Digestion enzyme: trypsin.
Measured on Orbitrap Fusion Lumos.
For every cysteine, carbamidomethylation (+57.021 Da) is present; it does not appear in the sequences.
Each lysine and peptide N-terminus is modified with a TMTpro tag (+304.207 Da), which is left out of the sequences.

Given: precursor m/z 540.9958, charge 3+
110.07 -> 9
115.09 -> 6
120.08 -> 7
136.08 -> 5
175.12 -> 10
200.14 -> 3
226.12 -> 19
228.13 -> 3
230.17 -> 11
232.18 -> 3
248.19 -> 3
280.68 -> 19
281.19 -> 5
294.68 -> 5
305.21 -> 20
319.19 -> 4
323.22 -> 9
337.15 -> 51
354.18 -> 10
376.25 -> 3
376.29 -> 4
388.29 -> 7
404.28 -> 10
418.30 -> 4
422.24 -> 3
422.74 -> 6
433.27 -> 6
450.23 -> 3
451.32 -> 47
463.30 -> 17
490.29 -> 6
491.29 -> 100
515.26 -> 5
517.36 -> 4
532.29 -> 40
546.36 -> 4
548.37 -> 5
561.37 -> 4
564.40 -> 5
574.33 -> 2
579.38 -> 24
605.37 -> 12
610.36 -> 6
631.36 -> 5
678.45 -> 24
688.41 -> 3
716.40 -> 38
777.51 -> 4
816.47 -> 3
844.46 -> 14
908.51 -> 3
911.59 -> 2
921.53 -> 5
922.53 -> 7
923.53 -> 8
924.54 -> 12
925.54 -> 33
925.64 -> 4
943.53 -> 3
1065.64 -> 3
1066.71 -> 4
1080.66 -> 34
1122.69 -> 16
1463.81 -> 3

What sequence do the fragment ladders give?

With a charge of 3+, the precursor at m/z 540.9958 amounts to 1619.966 Da as a neutral molecule.

We read the y series from the C-terminus, starting from water plus a proton (19.018):
y1 451.32: +432.30 = K(+304.21)
y2 579.38: +128.06 = Q
y3 678.45: +99.07 = V
y4 777.51: +99.06 = V
The whole peptide (MH+) lies 843.46 above the last y ion, matching unidentified residues

Reading the b ions from the N-terminus, with a proton (1.007) as the start:
b1 491.29: +490.28 = W with the terminal +304.21
b3 716.40: +225.11 = tentatively P + Q, order unknown
b4 844.46: +128.06 = Q
b5 943.53: +99.07 = V
From the last b ion up to MH+ less water: 659.43 = unidentified residues

Result: W(225.11 Da)QVVQK, incomplete where a mass is shown.

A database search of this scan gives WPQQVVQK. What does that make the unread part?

225.11 Da is PQ, whose residues add up to 225.111.
The peptide's calculated mass is 1619.964 Da.

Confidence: 99%
Marked peaks: intact tag 305.21, internal PQQ 354.18, y1 451.32, a1 463.30, b1 491.29, y2-H2O 561.37, y2 579.38, y3 678.45, a3 688.41, b3 716.40, y4 777.51, a4 816.47, b4 844.46, b5 943.53